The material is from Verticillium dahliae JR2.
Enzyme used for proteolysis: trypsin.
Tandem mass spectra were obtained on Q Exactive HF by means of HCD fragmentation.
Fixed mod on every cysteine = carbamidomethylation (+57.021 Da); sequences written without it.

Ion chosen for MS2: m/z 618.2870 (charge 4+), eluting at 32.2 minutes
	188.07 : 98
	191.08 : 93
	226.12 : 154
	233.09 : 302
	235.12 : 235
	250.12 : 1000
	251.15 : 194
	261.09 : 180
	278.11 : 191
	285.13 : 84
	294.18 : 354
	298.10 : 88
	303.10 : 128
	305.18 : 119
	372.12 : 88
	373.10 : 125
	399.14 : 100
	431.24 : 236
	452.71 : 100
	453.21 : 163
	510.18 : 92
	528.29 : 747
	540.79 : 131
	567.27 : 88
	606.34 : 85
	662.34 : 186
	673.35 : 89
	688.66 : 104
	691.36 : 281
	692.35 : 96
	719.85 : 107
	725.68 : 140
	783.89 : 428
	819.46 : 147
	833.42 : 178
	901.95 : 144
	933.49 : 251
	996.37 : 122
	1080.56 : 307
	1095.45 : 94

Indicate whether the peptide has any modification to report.
Modifications to report: none.

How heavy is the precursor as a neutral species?
The value is 2469.119 Da, the product of (m/z − 1.00728) and 4.

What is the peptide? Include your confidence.
NYETCHVGADGSVFNKYPHFK (confident)

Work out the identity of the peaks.
y2 = 294.18; y3 = 431.24; y4 = 528.29; y5 = 691.36; y6 = 819.46; y7 = 933.49; y8 = 1080.56; y8^2+ = 540.79; y11^2+ = 662.34; y12^2+ = 719.85; y14^2+ = 783.89; y15^2+ = 833.42; y16^2+ = 901.95; y18^3+ = 688.66; b2 = 278.11; b2-NH3 = 261.09; a2 = 250.12; int. PH = 235.12; int. HF = 285.13; int. CH = 298.10; int. TCH = 399.14